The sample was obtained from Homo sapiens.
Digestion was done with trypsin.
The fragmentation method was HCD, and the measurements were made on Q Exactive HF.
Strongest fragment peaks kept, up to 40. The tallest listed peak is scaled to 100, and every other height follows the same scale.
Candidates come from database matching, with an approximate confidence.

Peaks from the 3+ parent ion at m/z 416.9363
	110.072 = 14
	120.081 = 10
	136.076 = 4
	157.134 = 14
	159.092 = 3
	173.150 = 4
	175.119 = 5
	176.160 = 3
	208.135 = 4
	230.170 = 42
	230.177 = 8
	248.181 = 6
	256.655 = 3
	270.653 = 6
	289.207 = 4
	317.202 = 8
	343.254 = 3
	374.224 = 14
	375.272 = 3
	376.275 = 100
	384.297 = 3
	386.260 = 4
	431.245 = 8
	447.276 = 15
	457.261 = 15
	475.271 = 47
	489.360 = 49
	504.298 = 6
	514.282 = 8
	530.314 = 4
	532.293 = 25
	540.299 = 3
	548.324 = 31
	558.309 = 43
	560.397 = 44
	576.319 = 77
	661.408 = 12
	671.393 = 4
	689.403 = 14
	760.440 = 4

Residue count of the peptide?
8 residues in total.

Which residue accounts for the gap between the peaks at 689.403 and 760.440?
gap=71.037; residue=alanine (A); residue mass=71.037

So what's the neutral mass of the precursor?
Applying (m/z − 1.00728) × 3 yields 1247.787 Da.

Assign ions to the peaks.
* 376.28 = y1 +K[+229.1629]
* 489.36 = y2 +L
* 560.40 = y3 +A
* 317.20 = b1 +[+229.1629]-S
* 374.22 = b2 +G
* 475.27 = b3 +T
* 576.32 = b4 +T
* 689.40 = b5 +I
* 760.44 = b6 +A
* 457.26 = b3-18
* 558.31 = b4-18
* 671.39 = b5-18
* 289.21 = a1
* 447.28 = a3
* 548.32 = a4
* 661.41 = a5
* 230.17 = cleaved tag

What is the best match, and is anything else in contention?
[+229.1629]-SGTTIALK[+229.1629], 99%